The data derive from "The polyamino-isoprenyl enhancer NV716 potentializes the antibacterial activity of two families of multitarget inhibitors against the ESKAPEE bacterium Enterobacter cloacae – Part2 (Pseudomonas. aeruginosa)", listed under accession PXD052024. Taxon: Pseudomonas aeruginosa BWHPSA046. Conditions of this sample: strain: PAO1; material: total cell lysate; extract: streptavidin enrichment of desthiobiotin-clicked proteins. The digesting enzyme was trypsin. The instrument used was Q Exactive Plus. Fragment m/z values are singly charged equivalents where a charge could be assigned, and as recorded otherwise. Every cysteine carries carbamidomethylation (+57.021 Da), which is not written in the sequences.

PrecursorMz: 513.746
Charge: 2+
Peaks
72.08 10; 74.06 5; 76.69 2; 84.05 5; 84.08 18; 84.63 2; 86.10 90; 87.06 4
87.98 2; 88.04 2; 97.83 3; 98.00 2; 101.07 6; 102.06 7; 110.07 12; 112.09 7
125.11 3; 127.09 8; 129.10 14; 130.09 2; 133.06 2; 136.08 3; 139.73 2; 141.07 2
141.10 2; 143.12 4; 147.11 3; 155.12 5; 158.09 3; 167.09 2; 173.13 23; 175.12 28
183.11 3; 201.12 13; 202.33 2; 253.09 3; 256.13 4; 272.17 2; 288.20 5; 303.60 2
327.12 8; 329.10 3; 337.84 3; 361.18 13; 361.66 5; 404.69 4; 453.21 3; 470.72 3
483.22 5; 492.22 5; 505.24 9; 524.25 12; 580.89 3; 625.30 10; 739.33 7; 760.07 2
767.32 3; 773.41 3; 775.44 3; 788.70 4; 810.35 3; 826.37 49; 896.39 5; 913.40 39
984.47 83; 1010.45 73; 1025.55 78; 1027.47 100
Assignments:
* 175.12 = y1 +R
* 361.18 = y3 +GE
* 524.25 = y4 +Y
* 625.30 = y5 +T
* 739.33 = y6 +N
* 826.37 = y7 +S
* 913.40 = y8 +S
* 201.12 = b2 +LS
* 158.09 = y1-NH3
* 361.66 = y6-NH3^2
* 404.69 = y7-H2O^2
* 896.39 = y8-NH3
* 183.11 = b2-H2O
* 173.13 = a2
* 505.24 = p-NH3^2
* 74.06 = immonium T
* 84.05 = immonium E-H2O
* 86.10 = immonium L/I
* 87.06 = immonium N
* 102.06 = immonium E
* 112.09 = immonium R-NH3
* 136.08 = immonium Y
Potential peptides:
  LSSNTYGER [0.55]
  LSNSTYGER [0.40]
The evidence is split between these peptides.
Neutral mass: 1025.477 Da